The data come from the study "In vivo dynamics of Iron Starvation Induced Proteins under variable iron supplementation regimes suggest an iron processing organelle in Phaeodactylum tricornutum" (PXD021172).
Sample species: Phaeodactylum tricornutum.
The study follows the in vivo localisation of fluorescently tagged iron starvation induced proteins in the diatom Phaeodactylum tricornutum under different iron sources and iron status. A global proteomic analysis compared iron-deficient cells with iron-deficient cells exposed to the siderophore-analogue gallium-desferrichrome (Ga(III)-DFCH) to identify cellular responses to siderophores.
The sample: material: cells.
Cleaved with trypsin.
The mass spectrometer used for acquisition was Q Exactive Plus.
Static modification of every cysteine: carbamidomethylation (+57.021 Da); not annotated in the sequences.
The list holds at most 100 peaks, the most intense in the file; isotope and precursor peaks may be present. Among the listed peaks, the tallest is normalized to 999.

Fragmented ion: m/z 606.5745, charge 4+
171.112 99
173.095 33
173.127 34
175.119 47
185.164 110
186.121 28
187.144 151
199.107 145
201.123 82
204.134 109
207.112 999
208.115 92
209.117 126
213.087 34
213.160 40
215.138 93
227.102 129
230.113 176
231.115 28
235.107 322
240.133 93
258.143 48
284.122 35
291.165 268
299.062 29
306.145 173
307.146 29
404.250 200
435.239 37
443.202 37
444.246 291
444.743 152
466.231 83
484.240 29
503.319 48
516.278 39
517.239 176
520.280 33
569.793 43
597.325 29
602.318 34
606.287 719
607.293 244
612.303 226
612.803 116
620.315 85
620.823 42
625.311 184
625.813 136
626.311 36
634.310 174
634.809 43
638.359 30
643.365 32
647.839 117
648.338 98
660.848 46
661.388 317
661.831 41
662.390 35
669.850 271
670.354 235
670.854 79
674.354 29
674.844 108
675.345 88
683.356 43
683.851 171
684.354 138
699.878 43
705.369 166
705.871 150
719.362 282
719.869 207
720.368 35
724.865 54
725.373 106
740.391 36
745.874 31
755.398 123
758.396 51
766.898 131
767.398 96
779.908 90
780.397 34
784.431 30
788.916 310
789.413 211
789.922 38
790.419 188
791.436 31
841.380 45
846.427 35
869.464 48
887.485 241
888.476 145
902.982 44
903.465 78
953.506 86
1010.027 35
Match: no reliable match